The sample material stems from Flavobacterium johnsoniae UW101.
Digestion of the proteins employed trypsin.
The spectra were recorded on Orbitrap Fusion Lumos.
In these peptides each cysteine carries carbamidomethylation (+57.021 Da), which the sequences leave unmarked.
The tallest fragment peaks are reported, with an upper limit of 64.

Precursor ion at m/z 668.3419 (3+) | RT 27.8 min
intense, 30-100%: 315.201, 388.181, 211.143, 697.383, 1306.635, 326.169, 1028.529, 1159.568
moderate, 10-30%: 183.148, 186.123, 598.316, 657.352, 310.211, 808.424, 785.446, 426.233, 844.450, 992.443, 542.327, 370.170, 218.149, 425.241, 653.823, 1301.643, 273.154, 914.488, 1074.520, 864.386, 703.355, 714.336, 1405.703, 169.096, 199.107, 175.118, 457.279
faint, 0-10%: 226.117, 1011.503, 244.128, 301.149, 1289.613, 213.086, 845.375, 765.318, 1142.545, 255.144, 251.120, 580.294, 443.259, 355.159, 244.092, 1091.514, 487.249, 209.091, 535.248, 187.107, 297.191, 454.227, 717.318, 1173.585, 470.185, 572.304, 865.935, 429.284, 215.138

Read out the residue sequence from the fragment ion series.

Taking the precursor at m/z 668.3419 with its charge of 3+, we get a neutral mass of 2002.004 Da.

y series, reading in from the C-terminus, initial value water plus a proton (19.018):
y2 218.149: +199.131 = a gap, perhaps A + K
y3 315.201: +97.052 = P
y4 443.259: +128.058 = Q
y5 542.327: +99.068 = V
y6 657.352: +115.025 = D
y7 785.446: +128.094 = K
y8 914.488: +129.042 = E
y9 1028.529: +114.041 = N
y10 1159.568: +131.039 = M
y11 1306.635: +147.067 = F
y12 1405.703: +99.068 = V
MH+ exceeds the last y ion by 597.31, corresponding to a gap of unknown composition

The b series is read from the N-terminus and starts from a proton (1.007):
b? 273.154: +272.147 = a gap of unknown composition
b? 388.181: +115.027 = D
b? 598.316: +210.135 = a gap, perhaps L/I + P
b? 697.383: +99.067 = V
b? 844.450: +147.067 = F

These singly charged ions give only part of the sequence: <272.147>D<210.135>VFMNEKDVQP<199.131>.

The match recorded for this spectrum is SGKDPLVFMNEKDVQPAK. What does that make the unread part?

272.147 = SGK (calculated 272.148)
210.135 = PL (calculated 210.137)
199.131 = AK (calculated 199.132)
Whole peptide: calculated 2002.019 Da, measured 2002.004.

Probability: 0.99
Assigned peaks: 169.096 -> PA internal | 183.148 -> PL-CO internal | 186.123 -> GK internal | 211.143 -> PL internal | 213.086 -> DP internal | 218.149 -> y2 | 226.117 -> QP internal | 244.092 -> NE internal | 244.128 -> KD internal | 255.144 -> b3-H2O | 273.154 -> b3 | 297.191 -> y3-H2O | 301.149 -> GKD internal | 310.211 -> PLV internal | 315.201 -> y3 | 326.169 -> DPL internal | 370.170 -> b4-H2O | 388.181 -> b4 | 426.233 -> y4-NH3 | 443.259 -> y4 | 457.279 -> PLVF internal | 542.327 -> y5 | 580.294 -> y10++ | 598.316 -> b6 | 653.823 -> y11++ | 657.352 -> y6 | 697.383 -> b7 | 703.355 -> y12++ | 785.446 -> y7 | 808.424 -> y14++ | 844.450 -> b8 | 865.935 -> y15++ | 914.488 -> y8 | 1011.503 -> y9-NH3 | 1028.529 -> y9 | 1142.545 -> y10-NH3 | 1159.568 -> y10 | 1289.613 -> y11-NH3 | 1306.635 -> y11 | 1405.703 -> y12